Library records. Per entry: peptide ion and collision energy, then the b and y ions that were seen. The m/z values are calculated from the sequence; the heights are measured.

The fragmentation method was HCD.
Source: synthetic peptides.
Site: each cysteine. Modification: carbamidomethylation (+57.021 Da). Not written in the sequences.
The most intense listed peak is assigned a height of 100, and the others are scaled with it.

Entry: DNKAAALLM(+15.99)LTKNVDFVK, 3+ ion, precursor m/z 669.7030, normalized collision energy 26
147.113	7	y1
246.181	2	y2
358.172	16	b3
429.209	11	b4
500.246	4	b5
571.283	2	b6
605.829	3	y10(2+)
662.371	5	y11(2+)
684.367	3	b7
718.913	8	y12(2+)
721.388	3	y6
754.431	21	y13(2+)
789.950	49	y14(2+)
797.452	2	b8
807.930	5	b15(2+)
825.468	100	y15(2+)
849.483	3	y7
881.464	5	b16(2+)
930.998	2	b17(2+)
950.531	5	y8
1063.615	2	y9
1210.650	2	y10

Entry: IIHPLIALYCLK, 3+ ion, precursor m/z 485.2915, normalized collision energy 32
147.113	7	y1
227.175	3	b2
260.197	21	y2
287.689	6	b5(2+)
292.149	4	y4(2+)
344.231	2	b6(2+)
348.691	5	y5(2+)
364.234	81	b3
379.750	2	b7(2+)
420.228	45	y3
461.287	17	b4
545.820	2	y9(2+)
574.371	68	b5
583.291	100	y4
614.350	2	y10(2+)
687.455	32	b6
696.375	45	y5
758.492	26	b7
767.412	43	y6
871.576	2	b8
880.496	5	y7
993.580	1	y8
1090.633	8	y9

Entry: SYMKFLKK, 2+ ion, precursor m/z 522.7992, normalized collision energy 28
147.113	100	y1
251.103	50	b2
275.208	19	y2
332.231	2	y5(2+)
382.143	9	b3
388.292	9	y3
397.751	28	y6(2+)
479.283	24	y7(2+)
510.238	8	b4
535.360	36	y4
657.307	25	b5
663.455	42	y5
770.391	36	b6
794.496	97	y6

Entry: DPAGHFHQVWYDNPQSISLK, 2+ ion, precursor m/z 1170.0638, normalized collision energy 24
147.113	2	y1
260.197	1	y2
347.229	11	y3
460.313	2	y4
478.204	4	b5
547.345	4	y5
625.273	8	b6
762.332	5	b7
772.456	9	y7
886.499	16	y8
890.390	7	b8
896.895	2	b15(2+)
940.411	1	b16(2+)
989.459	9	b9
999.995	2	y16(2+)
1001.526	4	y9
1028.505	7	y17(2+)
1040.469	4	b18(2+)
1064.024	9	y18(2+)
1097.011	3	b19(2+)
1112.550	100	y19(2+)
1164.589	6	y10
1175.538	4	b10
1338.601	4	b11
1350.669	9	y11
1449.737	4	y12
1453.628	10	b12
1567.671	5	b13
1577.796	2	y13
1664.724	1	b14
1714.855	4	y14
1792.783	1	b15
1861.923	2	y15
1992.899	1	b17

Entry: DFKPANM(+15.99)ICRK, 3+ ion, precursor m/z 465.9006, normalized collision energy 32
147.113	2	y1
263.103	4	b2
288.668	2	y4(2+)
303.214	3	y2
337.169	1	b6(2+)
362.186	3	y5(2+)
391.198	2	b3
410.687	3	b7(2+)
419.207	7	y6(2+)
454.726	9	y7(2+)
463.245	33	y3
503.252	100	y8(2+)
559.287	7	b5
567.300	24	y9(2+)
576.329	17	y4
673.330	6	b6
723.364	3	y5
820.366	2	b7
837.407	6	y6
908.444	5	y7
1005.497	3	y8

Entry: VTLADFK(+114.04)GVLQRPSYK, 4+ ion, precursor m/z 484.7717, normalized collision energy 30
147.113	9	y1
201.123	22	b2
389.714	2	y6(2+)
430.582	2	y10(3+)
446.256	12	y7(2+)
479.605	16	y11(3+)
494.261	8	y4
495.790	4	y8(2+)
500.271	3	b5
517.947	5	y12(3+)
523.287	3	b9(2+)
524.301	57	y9(2+)
541.626	15	y13(3+)
579.321	18	y14(3+)
613.004	3	y15(3+)
645.370	25	y10(2+)
650.362	7	y5
718.904	29	y11(2+)
776.418	56	y12(2+)
778.421	12	y6
811.936	100	y13(2+)
868.478	5	y14(2+)
891.505	14	y7
1047.595	15	y9

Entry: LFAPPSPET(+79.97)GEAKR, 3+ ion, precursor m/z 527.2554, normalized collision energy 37
175.119	58	y1
187.629	6	y3(2+)
261.160	100	b2
280.661	7	y5(2+)
303.214	9	y2
332.197	13	b3
374.251	28	y3
484.216	36	y8(2+)
503.294	7	y4
560.315	47	y5
613.334	4	b6
624.785	55	y11(2+)
967.424	15	y8
1151.509	18	y10

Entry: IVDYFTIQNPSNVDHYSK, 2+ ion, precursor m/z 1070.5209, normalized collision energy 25
147.113	3	y1
213.160	9	b2
234.145	12	y2
328.187	27	b3
397.208	16	y3
491.250	17	b4
534.267	22	y4
638.318	16	b5
649.294	19	y5
701.341	1	y12(2+)
739.366	23	b6
748.362	6	y6
751.865	8	y13(2+)
825.400	11	y14(2+)
852.450	11	b7
862.405	6	y7
906.931	26	y15(2+)
949.437	8	y8
964.445	28	y16(2+)
980.509	13	b8
997.468	2	b17(2+)
1013.979	5	y17(2+)
1046.490	100	y9
1094.552	15	b9
1160.533	59	y10
1191.604	1	b10
1288.592	49	y11
1401.676	27	y12
1491.748	5	b13
1502.723	38	y13
1606.775	2	b14
1649.792	13	y14
1743.834	3	b15
1906.897	3	b16
1927.882	3	y16